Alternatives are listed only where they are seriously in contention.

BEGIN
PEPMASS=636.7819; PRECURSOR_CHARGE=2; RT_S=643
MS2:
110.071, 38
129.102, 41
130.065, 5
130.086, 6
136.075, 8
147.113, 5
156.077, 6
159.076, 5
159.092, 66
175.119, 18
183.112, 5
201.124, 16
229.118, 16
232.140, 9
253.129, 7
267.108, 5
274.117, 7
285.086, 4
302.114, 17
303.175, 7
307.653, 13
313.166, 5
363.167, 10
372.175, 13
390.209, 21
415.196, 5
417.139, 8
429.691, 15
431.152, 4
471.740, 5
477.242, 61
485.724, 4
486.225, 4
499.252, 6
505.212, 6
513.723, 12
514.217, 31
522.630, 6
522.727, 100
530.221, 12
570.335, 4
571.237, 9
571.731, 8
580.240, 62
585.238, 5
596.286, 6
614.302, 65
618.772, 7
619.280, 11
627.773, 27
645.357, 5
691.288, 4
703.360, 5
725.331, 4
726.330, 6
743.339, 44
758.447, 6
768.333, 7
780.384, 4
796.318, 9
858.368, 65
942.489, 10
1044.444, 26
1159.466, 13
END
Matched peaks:
175.12,y1
232.14,y2
303.18,y3
390.21,y4
477.24,y5
614.30,y6
307.65,y6 2+
743.34,y7
372.18,y7 2+
858.37,y8
429.69,y8 2+
1044.44,y9
522.73,y9 2+
1159.47,y10
580.24,y10 2+
229.12,b2
415.20,b3
530.22,b4
796.32,b6
596.29,y6-H2O
725.33,y7-H2O
363.17,y7-H2O 2+
513.72,y9-H2O 2+
514.22,y9-NH3 2+
571.24,y10-H2O 2+
571.73,y10-NH3 2+
201.12,a2
768.33,a6
627.77,precursor-H2O 2+
159.08,int SA
267.11,int EH
274.12,int DW-CO
302.11,int DW
417.14,int DWD
431.15,int WDE
110.07,immonium H
159.09,immonium W
First choice: LDWDEHSSAGR, very strong
Elemental formula: C53H77N17O20
Precursor mass error: -3.0 ppm
Intensity explained: 82%
Backbone bonds with an ion: 10 of 10
Order not fixed by the main ion series: none

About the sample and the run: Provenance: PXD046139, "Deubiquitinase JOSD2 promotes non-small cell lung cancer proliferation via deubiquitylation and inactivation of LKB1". This one is from Homo sapiens. Experimental condition: material: cell lysate affinity pull-down. The digesting enzyme was trypsin. Which instrument and fragmentation? Q Exactive Plus and HCD.